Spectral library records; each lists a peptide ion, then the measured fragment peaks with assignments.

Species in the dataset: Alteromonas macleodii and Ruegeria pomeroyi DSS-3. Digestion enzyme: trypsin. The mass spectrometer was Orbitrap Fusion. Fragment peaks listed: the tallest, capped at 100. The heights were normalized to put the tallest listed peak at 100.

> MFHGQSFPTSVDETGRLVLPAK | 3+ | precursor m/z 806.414
152.057 13
158.092 8
159.092 19
169.097 16
171.112 11
173.128 12
175.119 27
183.113 8
186.087 23
186.124 10
187.071 13
195.088 14
197.128 5
201.123 17 y2-NH3+
218.150 23 y2+
232.139 15
244.092 9
249.123 13
251.121 11 a2+
258.108 12
270.145 17
272.172 27
273.121 7 internal-GQS
277.118 41
284.103 12
284.160 13
285.133 9
301.132 15 b5++
315.202 100 y3+
340.125 16
358.135 9
363.179 11
387.151 5
390.201 9
398.164 20 b3-H2O+
411.162 10
416.175 39 b3+
428.288 18 y4+
429.173 12
430.231 14
473.194 9 b4+
529.348 9
557.246 14
574.225 9
592.238 7
601.256 15 b5+
634.296 9
677.329 8
687.305 7
688.286 11 b6+
705.333 10
707.332 10
708.356 9
713.708 23 y20+++
779.362 10
791.940 16 y15++
792.450 19
808.375 17
817.347 13 b7-H2O+
831.404 9
835.350 20 b7+
836.369 52
842.445 9
851.464 8
856.426 9
866.467 10
907.412 85
911.487 11
912.965 19
945.949 9 b17++
977.480 16
978.483 20
980.497 9
986.481 9 b18-H2O++
995.478 21 b18++
1001.527 16 y19++
1020.495 53
1042.496 17
1043.493 17 b19-NH3++
1052.020 13 b19++
1052.524 20 b19++ iso1
1070.567 11
1083.645 9 y10+
1106.496 19
1107.523 31
1135.605 11
1136.578 13
1139.541 9
1152.580 9
1155.586 10
1183.553 41
1198.678 15 y11+
1207.582 8
1208.585 24
1210.567 12
1254.574 14
1268.680 21
1582.897 15 y15+
1583.866 12
1687.854 10
Conf.: 99%

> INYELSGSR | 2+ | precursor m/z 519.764
155.081 2
155.118 4
158.090 5 y1-NH3+
158.102 28
169.061 3
173.092 3
175.119 17 y1+
177.102 3
183.077 3
183.113 22 internal-LS-H2O
186.086 6
187.071 8
200.139 9 a2+
201.087 5
201.123 5 internal-LS
203.121 95
205.097 4
211.107 19 b2-NH3+
228.134 49 b2+
229.118 4
231.116 16
232.140 7
233.092 3
237.163 2
240.134 5 internal-LSG-H2O
245.124 4 y2-NH3+
250.118 13 internal-NY-CO
258.108 5
258.144 10 internal-LSG
259.090 2
261.087 3
265.118 9 internal-YE-CO
270.124 5
272.124 3
276.155 10
277.118 3
278.113 9 internal-NY
288.134 4
293.113 12 internal-YE
298.122 3
302.144 4 y3-NH3+
312.119 3
315.131 2
319.172 12 y3+
334.139 4
336.119 2
346.175 15
360.160 3
360.234 8
369.139 6
374.170 4 b3-NH3+
377.181 2
388.192 2 y4-H2O+
389.179 8 y4-NH3+
390.129 3
391.197 6 b3+
395.203 4
406.204 49 y4+
407.155 7 internal-NYE
423.224 6
463.178 2
466.241 7
473.319 6
475.218 10
480.245 22
488.214 3
501.278 4 y5-H2O+
502.264 5 y5-NH3+
503.206 3
506.225 4
516.210 2
534.218 4
544.309 8
591.275 4
595.282 5
602.362 4
609.287 12
622.354 4
630.318 9 y6-H2O+
648.330 54 y6+
654.318 5
677.869 3
680.323 19
686.873 3
724.325 7
727.380 2
731.402 7
767.402 4
791.355 17
793.383 4 y7-H2O+
794.371 3 y7-NH3+
809.366 43
811.393 100 y7+
821.378 3
846.429 14
890.403 4
908.423 28
925.436 51 y8+
936.402 4
959.513 13
Conf.: 99%

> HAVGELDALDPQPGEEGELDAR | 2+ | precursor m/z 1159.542
171.113 1 internal-AV
175.118 7 y1+
181.108 11 a2+
209.103 37 b2+
246.155 39 y2+
290.161 17 b3-H2O+
308.172 18 b3+
361.185 2 y3+
365.192 2 b4+
466.241 2 a5+
476.236 2
494.234 12 b5+
579.331 2
607.320 10 b6+
660.330 5 y6+
722.344 18 b7+
789.370 6 y7+
793.380 8 b8+
813.401 2
827.341 2
906.465 12 b9+
936.994 5
1003.481 3 b10-H2O+
1021.491 42 b10+
1056.475 3
1072.491 26 y10+
1150.537 3 precursor-H2O++
1151.044 7 precursor-NH3++
1246.612 8 b12+
1262.546 2
1280.593 3 y12-NH3+
1297.599 100 y12+
1300.587 2
1412.632 11 y13+
1525.716 6 y14+
1526.704 6
1596.753 8 y15+
1597.732 10
1651.409 2
1711.769 6 y16+
1712.796 3
2010.897 5 y19+
2012.952 3
2110.000 4 y20+
2111.974 5
Conf.: 99%

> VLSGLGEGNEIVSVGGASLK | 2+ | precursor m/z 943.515
159.076 5 internal-AS
169.133 9
170.092 11
171.112 5 internal-GL
175.119 22
183.113 5 internal-LS-H2O
183.149 5
185.165 41 a2+
187.071 12 internal-GE
197.128 11
201.123 4 internal-LS
213.159 37 b2+
218.096 9
240.133 14 internal-LSG-H2O
244.092 5 internal-NE
244.129 5 internal-SVG
246.090 14
246.156 4
253.227 5
258.144 33 internal-LSG
260.197 11 y2+
261.090 14
281.222 15
297.156 10
300.190 9 b3+
301.113 5 internal-EGN
315.111 12
315.166 5 internal-SGLG
327.130 5
329.217 5 y3-H2O+
339.202 19 b4-H2O+
343.233 14
347.229 24 y3+
357.177 5 internal-NEI
357.213 31 b4+
361.221 4
371.227 11 internal-LSGL
383.049 5
418.266 5 y4+
426.195 11
433.217 10
442.303 20 a5+
444.209 5
446.153 4
452.284 4 b5-H2O+
470.296 8 b5+
475.289 21 y5+
492.090 4
504.257 10
520.081 9
525.262 5
532.308 93 y6+
539.284 5
543.281 4
575.290 11
602.363 19
630.344 12
631.377 25 y7+
631.839 9
632.366 10
674.358 5
699.322 4
718.406 100 y8+
726.306 4
788.417 4
817.477 67 y9+
857.451 4
858.413 5
902.467 13
930.562 30 y10+
934.511 4 precursor-H2O++
938.447 5 b10-H2O+
939.420 9
956.483 11
986.496 4
1039.478 9
1059.609 18 y11+
1065.532 13
1161.356 4
1173.647 14 y12+
1180.557 13
1213.628 11 y13-NH3+
1224.585 17
1225.601 18
1230.666 56 y13+
1262.658 4
1263.667 5
1343.644 14
1356.655 5
1359.704 21 y14+
1361.733 4
1381.707 4
1399.709 9 y15-NH3+
1416.729 78 y15+
1420.672 9
1421.693 17
1444.667 10
1586.852 8 y17+
1587.819 10
1673.862 12 y18+
Conf.: 99%

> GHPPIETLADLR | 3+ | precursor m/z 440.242
150.066 2
156.112 2
157.133 3
158.092 6 y1-NH3+
167.093 7 a2+
171.113 1
173.128 48
175.119 25 y1+
177.102 43
178.061 7
181.102 4
183.113 3
183.149 5
185.092 2
185.128 3
187.071 2
187.107 7
187.144 12
195.088 19 b2+
195.113 2
201.123 11
205.097 16
211.144 3
213.086 2
215.102 3
215.137 3
229.117 5
236.647 3
237.644 3
246.156 1
249.159 2
260.196 3
261.101 4
261.200 3
263.105 2
271.176 7 y2-NH3+
274.130 7 b3-H2O+
278.127 3
280.202 5
286.139 3
288.202 100 y2+
292.140 6 b3+
300.155 4 internal-LAD
308.196 15 internal-PPI
317.218 2
320.124 16
331.235 3
332.237 3
340.186 3 internal-PIE
344.145 4
345.148 5
346.150 5
361.199 2 a4+
374.184 2
375.235 4
386.203 2 y3-NH3+
389.191 6 b4+
391.211 8
400.228 3
403.230 13 y3+
409.243 2
415.183 4
416.185 5
430.247 1
437.239 17 internal-PPIE
445.220 2
447.264 2
448.264 3
455.259 3
457.242 2 y4-NH3+
462.249 31
472.288 11
474.267 36 y4+
502.277 11 b5+
517.792 2
520.277 14
537.303 1
538.286 4 internal-PPIET
560.349 2
561.316 19
562.346 5
587.351 12 y5+
603.320 3 a6+
605.365 2
631.319 8 b6+
658.343 2
672.407 4
674.373 2
675.374 7
676.348 44
677.374 21
688.398 12 y6+
704.374 2
714.355 8 b7-H2O+
732.359 6
733.459 2
766.352 2
799.426 5 y7-H2O+
817.441 3 y7+
819.425 3
Conf.: 99%

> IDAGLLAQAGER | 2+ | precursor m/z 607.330
157.133 3
158.092 6 y1-NH3+
159.076 4 internal-DA-CO
166.097 5
171.113 5 internal-GL
172.071 41
175.119 30 y1+
177.087 4
183.113 9
187.071 8 internal-DA
196.144 7
197.128 8
199.107 7
199.180 4 internal-LL-CO
200.101 4 internal-AQ
201.123 20 a2+
212.103 15
213.086 4
214.155 8
215.139 3
217.133 16
224.139 6
226.118 6
227.102 13
227.175 3 internal-LL
229.118 45 b2+
240.134 8
242.149 19
244.092 30 internal-DAG
245.128 5
253.130 3
253.166 15
254.113 13
270.192 5
271.140 30 internal-AQA
284.196 3 internal-GLL
297.181 8
300.155 7 b3+
311.171 5
312.153 3
313.187 5 internal-LAQ
327.238 4
329.181 16 a4+
333.188 4
339.166 8 b4-H2O+
342.129 4
344.161 3
355.196 10
355.234 5 internal-AGLL
357.175 40 b4+
360.155 21
361.185 6 y3+
368.218 4
415.191 5 y4-NH3+
425.239 7
428.213 3
432.217 17 y4+
433.215 3
442.266 11 a5+
452.249 3 b5-H2O+
462.231 3
470.262 12 b5+
471.273 3
479.786 3
480.291 4
533.304 4
541.302 3
542.260 3
543.251 7 y5-NH3+
560.278 25 y5+
592.836 3
593.336 12
597.281 5
609.293 3
614.289 3 y6-NH3+
631.315 95 y6+
651.349 4
710.345 8
724.889 4
727.377 3 y7-NH3+
734.422 3
744.398 100 y7+
772.912 4
773.411 16
813.457 3
830.471 29
831.474 44
839.388 6
840.381 4
857.483 16 y8+
914.504 35 y9+
943.536 15
959.569 6
970.427 10
973.464 4
985.541 41 y10+
1100.567 31 y11+
1184.673 4
1185.666 14
1186.667 23
Conf.: 99%